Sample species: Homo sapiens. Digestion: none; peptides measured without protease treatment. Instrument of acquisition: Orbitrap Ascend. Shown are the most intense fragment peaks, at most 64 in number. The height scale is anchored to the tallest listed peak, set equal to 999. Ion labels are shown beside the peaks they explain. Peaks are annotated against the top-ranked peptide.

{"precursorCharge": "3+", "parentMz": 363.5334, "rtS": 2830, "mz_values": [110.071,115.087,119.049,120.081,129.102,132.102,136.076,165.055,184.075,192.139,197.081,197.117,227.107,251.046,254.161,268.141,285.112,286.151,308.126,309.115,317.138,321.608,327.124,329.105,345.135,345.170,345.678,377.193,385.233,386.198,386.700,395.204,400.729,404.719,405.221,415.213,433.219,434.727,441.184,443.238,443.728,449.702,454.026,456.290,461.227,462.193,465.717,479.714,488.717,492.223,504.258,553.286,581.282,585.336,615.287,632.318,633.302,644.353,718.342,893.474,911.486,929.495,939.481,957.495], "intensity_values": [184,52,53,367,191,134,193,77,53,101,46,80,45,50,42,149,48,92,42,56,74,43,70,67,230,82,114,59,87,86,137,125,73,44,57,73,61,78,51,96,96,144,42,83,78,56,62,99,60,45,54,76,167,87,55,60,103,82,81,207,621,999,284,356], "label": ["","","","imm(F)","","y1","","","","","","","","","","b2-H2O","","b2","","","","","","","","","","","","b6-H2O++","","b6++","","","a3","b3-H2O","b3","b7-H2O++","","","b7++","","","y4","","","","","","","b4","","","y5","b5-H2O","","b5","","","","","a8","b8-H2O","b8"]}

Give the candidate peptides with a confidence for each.
ERFAERPAL
Reliability: 99%
Not ruled out: none

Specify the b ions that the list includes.
b2, b3, b4, b5, b6, b7 and b8.

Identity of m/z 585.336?
The peak at m/z 585.336 comes from y5, that is, the last 5 residues (ERPAL), charge 1+.